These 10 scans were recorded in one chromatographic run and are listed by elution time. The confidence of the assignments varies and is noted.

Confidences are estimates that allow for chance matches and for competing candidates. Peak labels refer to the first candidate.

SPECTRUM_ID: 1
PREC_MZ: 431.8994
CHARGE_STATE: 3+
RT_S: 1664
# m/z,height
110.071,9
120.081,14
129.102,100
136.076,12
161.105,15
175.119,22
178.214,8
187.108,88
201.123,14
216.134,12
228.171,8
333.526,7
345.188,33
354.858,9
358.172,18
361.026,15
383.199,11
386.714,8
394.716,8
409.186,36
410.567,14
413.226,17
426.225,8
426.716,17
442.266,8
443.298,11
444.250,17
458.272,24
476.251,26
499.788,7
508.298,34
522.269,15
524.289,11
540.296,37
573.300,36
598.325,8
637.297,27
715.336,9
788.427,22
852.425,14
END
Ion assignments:
y(1)	175.119
y(3)	409.186
y(4)	522.269
y(5)	637.297
y(6)(2+)	383.199
y(7)	852.425
y(7)(2+)	426.716
y(8)(2+)	476.251
y(9)(2+)	540.296
b(4)	442.266
b(7)(2+)	386.714
y(3)-CH4SO	345.188
y(4)-CH4SO	458.272
y(5)-CH4SO	573.300
y(7)-CH4SO	788.427
y(7)-CH4SO(2+)	394.716
y(8)-CH4SO(2+)	444.250
y(9)-CH4SO(2+)	508.298
a(2)	187.108
prec-CH4SO(3+)	410.567
prec-NH3(3+)	426.225
internal-KVSK	443.298
Interpretation: DVKVSKDISM[+15.9949]R
Conf.: 99%
Formula: C53H96N16O19S
Bond coverage: 8 of 10
Residues the ladder does not order: D1-V2, S9-M10

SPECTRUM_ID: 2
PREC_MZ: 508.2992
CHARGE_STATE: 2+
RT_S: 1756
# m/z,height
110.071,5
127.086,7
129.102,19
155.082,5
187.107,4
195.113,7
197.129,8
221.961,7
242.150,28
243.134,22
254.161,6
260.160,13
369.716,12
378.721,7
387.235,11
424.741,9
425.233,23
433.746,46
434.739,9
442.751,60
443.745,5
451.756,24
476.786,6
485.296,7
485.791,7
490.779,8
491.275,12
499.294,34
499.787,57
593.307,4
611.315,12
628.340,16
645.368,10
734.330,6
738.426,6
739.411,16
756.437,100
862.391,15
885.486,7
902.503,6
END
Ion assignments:
y(2)	260.160
b(4)	499.294
b(5)	628.340
b(6)	756.437
b(6)(2+)	378.721
b(7)(2+)	442.751
y(2)-H2O	242.150
y(2)-NH3	243.134
b(5)-NH3	611.315
b(6)-H2O	738.426
b(6)-NH3	739.411
b(6)-H2O(2+)	369.716
b(7)-H2O(2+)	433.746
prec-NH3(2+)	499.787
Interpretation: KRDVEKQL
Conf.: 70%
Other candidates: QERLTKQI (5%)
The evidence is split between these peptides.

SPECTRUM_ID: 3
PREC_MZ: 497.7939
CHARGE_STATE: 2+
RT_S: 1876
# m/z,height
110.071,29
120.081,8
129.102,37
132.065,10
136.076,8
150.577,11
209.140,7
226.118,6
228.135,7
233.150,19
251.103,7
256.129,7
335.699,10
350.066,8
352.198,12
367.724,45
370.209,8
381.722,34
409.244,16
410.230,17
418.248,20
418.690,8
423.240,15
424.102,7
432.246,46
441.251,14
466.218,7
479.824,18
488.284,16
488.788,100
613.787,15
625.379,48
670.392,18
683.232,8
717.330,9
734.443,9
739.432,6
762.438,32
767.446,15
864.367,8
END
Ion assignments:
y(2)	233.150
y(3)	370.209
y(6)	767.446
b(2)	228.135
b(5)	625.379
b(6)	762.438
b(6)(2+)	381.722
b(7)(2+)	432.246
y(3)-H2O	352.198
b(7)-H2O(2+)	423.240
a(6)	734.443
prec-H2O(2+)	488.788
imm. H	110.071
Interpretation: VQRLQHTL
Conf.: 95%
Formula: C43H75N15O12
Bond coverage: 4 of 7
Residues the ladder does not order: V1-Q2, R3-Q5

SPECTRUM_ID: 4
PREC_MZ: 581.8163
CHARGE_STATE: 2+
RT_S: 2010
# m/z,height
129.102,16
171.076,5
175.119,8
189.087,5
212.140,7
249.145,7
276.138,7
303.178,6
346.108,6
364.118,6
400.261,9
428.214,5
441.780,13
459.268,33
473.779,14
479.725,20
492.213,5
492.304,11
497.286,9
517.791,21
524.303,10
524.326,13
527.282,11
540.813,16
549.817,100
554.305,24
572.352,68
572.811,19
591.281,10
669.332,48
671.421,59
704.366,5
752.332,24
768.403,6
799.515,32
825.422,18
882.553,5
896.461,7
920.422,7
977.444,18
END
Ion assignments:
y(1)	175.119
y(2)	303.178
y(4)	459.268
y(5)	572.352
y(6)	671.421
y(7)	799.515
y(7)(2+)	400.261
y(8)(2+)	473.779
y(9)(2+)	524.303
b(3)	364.118
b(4)	492.213
b(5)	591.281
b(6)	704.366
y(8)-CH4SO	882.553
y(8)-CH4SO(2+)	441.780
y(9)-CH4SO(2+)	492.304
b(3)-H2O	346.108
b(4)-CH4SO	428.214
b(5)-CH4SO	527.282
a(2)	189.087
prec-CH4SO(2+)	549.817
prec-H2O(2+)	572.811
internal-M[+15.9949]K	276.138
Interpretation: DTM[+15.9949]KVLGVQR
Conf.: 99%
Formula: C48H87N15O16S
Bond coverage: 8 of 9
Residues the ladder does not order: G7-V8

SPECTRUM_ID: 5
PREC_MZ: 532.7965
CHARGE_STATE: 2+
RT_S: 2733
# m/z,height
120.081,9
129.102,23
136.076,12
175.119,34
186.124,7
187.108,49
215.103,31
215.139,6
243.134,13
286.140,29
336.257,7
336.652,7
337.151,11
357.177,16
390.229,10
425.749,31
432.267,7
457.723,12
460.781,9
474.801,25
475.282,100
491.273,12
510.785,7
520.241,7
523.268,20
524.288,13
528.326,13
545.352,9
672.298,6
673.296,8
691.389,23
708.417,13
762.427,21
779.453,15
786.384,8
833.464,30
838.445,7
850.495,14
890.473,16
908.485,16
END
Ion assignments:
y(1)	175.119
y(3)	432.267
y(4)	545.352
y(5)	708.417
y(6)	779.453
y(6)(2+)	390.229
y(7)	850.495
y(7)(2+)	425.749
y(8)(2+)	475.282
b(2)	215.103
b(3)	286.140
b(4)	357.177
b(5)	520.241
b(8)	890.473
y(4)-NH3	528.326
y(5)-NH3	691.389
y(6)-NH3	762.427
y(7)-NH3	833.464
a(2)	187.108
prec-NH3(2+)	524.288
internal-IT	215.139
imm. Y	136.076
Interpretation: DVAAYITRR
Conf.: 99%
Formula: C46H77N15O14
Bond coverage: 7 of 8
Residues the ladder does not order: T7-R8

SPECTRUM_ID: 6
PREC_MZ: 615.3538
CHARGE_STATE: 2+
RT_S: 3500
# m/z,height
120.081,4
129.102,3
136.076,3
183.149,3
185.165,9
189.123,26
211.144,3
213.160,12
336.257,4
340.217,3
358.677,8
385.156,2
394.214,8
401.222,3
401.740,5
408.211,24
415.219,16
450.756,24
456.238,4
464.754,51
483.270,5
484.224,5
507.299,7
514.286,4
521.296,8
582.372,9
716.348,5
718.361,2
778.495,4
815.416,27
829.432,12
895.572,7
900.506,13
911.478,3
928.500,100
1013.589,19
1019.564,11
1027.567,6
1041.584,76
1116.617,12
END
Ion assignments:
y(2)	189.123
y(9)	1019.564
y(10)	1116.617
b(2)	211.144
b(7)	829.432
b(7)(2+)	415.219
b(8)	928.500
b(8)(2+)	464.754
b(9)	1041.584
b(9)(2+)	521.296
b(8)-NH3	911.478
b(8)-NH3(2+)	456.238
a(2)	183.149
a(8)	900.506
a(9)	1013.589
internal-VI-CO	185.165
internal-VI	213.160
internal-PNYRNA	716.348
imm. Y	136.076
Interpretation: IPNYRNAVIVA
Conf.: 99%
Formula: C56H92N16O15
Bond coverage: 5 of 10
Residues the ladder does not order: N3-A7, V10-A11

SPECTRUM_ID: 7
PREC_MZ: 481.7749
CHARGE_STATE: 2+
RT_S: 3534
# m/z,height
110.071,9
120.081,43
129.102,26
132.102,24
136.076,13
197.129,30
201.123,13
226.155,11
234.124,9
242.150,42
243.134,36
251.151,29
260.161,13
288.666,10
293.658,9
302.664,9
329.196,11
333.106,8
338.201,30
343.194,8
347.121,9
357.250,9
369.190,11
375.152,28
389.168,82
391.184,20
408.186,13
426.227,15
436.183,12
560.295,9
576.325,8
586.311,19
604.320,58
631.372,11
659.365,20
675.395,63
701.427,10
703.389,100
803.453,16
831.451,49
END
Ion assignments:
y(1)	132.102
y(2)	260.161
b(5)	604.320
b(5)(2+)	302.664
b(6)	703.389
b(7)	831.451
y(2)-H2O	242.150
y(2)-NH3	243.134
b(5)-H2O	586.311
b(5)-H2O(2+)	293.658
b(6)-H2O(2+)	343.194
a(5)	576.325
a(6)	675.395
a(7)	803.453
imm. F	120.081
Interpretation: AQRFTVQI
Conf.: 90%
Formula: C43H71N13O12
Bond coverage: 3 of 7
Residues the ladder does not order: A1-T5

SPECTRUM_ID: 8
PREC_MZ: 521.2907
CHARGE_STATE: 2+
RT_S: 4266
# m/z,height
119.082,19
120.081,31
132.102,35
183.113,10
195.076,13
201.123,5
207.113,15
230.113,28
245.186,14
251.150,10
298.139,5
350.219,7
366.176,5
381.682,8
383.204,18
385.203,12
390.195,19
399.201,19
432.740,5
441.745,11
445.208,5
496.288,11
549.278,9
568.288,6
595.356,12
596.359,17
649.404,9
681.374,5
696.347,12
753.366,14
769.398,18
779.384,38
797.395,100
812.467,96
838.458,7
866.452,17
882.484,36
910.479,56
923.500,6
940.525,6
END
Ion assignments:
y(1)	132.102
y(2)	245.186
y(5)	649.404
y(6)	812.467
y(7)	940.525
b(2)	230.113
b(4)	549.278
b(5)	696.347
b(6)	797.395
b(6)(2+)	399.201
b(7)	910.479
y(7)-NH3	923.500
b(6)-H2O	779.384
b(6)-H2O(2+)	390.195
a(6)	769.398
a(7)	882.484
internal-YRFT	568.288
imm. F	120.081
Interpretation: TQYRFTII
Conf.: 99%
Formula: C49H76N12O13
Bond coverage: 7 of 7
Residues the ladder does not order: none

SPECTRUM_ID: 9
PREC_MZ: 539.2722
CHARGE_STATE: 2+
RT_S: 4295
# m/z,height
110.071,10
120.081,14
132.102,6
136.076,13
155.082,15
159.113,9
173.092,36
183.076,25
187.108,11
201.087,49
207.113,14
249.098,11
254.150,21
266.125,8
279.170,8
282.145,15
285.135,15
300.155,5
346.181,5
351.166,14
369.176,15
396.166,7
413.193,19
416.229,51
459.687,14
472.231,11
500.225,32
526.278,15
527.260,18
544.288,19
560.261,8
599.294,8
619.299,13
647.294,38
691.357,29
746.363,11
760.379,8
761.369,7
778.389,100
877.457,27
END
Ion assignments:
y(1)	132.102
y(2)	279.170
y(3)	416.229
y(4)	544.288
y(5)	691.357
y(5)(2+)	346.181
y(6)	778.389
y(7)	877.457
b(2)	201.087
b(3)	300.155
y(4)-H2O	526.278
y(4)-NH3	527.260
y(6)-H2O	760.379
y(6)-NH3	761.369
b(2)-H2O	183.076
b(3)-H2O	282.145
b(4)-H2O	369.176
a(2)	173.092
internal-VS-CO	159.113
internal-VS	187.108
internal-QH	266.125
internal-HF	285.135
internal-FQH	413.193
internal-SFQH	500.225
internal-FQHF	560.261
imm. H	110.071
imm. F	120.081
Interpretation: EAVSFQHFI
Conf.: 99%
Formula: C51H72N12O14
Bond coverage: 7 of 8
Residues the ladder does not order: E1-A2

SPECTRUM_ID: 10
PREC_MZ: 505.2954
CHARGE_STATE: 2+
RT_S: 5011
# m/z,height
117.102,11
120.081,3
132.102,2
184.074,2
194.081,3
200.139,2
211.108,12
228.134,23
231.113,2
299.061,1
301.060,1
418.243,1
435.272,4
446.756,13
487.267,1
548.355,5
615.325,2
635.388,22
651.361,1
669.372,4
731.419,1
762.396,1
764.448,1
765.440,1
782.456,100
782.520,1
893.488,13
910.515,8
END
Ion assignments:
y(1)	132.102
y(3)	435.272
y(4)	548.355
y(5)	635.388
y(6)	782.456
y(7)	910.515
b(2)	228.134
b(6)	731.419
y(3)-NH3	418.243
y(6)-H2O	764.448
y(7)-NH3	893.488
y(7)-H2O(2+)	446.756
b(2)-NH3	211.108
a(2)	200.139
imm. F	120.081
Interpretation: VQFSLRFI
Conf.: 99%
Formula: C49H76N12O11
Bond coverage: 7 of 7
Residues the ladder does not order: none

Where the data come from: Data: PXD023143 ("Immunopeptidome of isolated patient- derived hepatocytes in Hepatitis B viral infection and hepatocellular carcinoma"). Sample from Homo sapiens. HLA-I immunoprecipitation from isolated hepatocytes; peptides eluted with 0.15% TFA, 10 kDa filtered, C18/HLB desalted; nanoLC (50 cm C18, 2 h gradient) on Orbitrap Fusion Lumos, positive mode, DDA with HCD fragmentation. Experimental condition: extract: HLA-I bound peptides (immunoprecipitation). No protease was used to prepare these peptides. Tandem mass spectra were obtained on Orbitrap Fusion Lumos by means of HCD fragmentation.